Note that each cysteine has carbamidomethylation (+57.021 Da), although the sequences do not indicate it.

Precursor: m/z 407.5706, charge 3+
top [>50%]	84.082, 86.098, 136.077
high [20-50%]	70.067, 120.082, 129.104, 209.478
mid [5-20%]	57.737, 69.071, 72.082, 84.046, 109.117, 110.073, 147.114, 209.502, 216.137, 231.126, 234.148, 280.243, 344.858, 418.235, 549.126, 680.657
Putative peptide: unassigned
Observed mass: 1219.690 Da

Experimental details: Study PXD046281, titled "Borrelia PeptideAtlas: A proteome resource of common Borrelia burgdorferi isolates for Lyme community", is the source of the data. The origin of the sample is Borreliella burgdorferi.